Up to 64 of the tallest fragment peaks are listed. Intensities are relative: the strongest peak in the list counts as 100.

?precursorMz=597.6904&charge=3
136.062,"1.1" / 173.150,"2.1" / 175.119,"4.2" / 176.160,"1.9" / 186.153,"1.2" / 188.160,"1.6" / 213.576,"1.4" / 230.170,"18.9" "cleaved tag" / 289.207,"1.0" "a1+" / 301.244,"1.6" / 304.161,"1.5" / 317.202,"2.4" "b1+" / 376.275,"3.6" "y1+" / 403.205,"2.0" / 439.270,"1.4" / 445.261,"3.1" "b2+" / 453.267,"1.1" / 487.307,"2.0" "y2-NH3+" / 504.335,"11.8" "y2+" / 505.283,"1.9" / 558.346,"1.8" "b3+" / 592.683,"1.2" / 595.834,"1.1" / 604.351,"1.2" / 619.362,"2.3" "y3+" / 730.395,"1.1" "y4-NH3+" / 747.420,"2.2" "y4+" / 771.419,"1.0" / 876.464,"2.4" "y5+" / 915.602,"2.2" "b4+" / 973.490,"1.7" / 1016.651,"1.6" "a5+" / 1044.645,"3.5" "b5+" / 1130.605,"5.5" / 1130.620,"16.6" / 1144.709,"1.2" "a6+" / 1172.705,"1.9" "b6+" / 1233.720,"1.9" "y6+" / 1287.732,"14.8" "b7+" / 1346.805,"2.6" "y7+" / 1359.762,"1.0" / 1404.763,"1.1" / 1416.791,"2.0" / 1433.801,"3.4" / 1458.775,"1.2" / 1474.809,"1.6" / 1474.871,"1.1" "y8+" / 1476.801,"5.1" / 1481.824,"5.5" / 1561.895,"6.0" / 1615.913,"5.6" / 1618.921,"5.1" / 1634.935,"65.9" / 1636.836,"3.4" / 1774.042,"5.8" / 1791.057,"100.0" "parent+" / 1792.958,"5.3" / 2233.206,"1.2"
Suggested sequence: (+229.16)-SQLK(+229.16)EQDQK(+229.16) [0.99]
Calculated monoisotopic mass: 1790.0506 Da | Matched intensity: 52% | Backbone bonds with an ion: 8 of 8 | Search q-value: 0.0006 | Taxon: Homo sapiens | Residues the ladder does not order: none

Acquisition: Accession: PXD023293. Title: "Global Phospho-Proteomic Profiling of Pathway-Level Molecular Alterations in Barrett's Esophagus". The sample under study is from Homo sapiens. Experimental condition: material: esophageal biopsy; multiplexed: Barrett's esophagus, paired adjacent normal and non-Barrett's control biopsies. Protease for the digest: trypsin. The instrument was Q Exactive HF-X. The software merged each recognised isotope cluster into one peak at charge 1.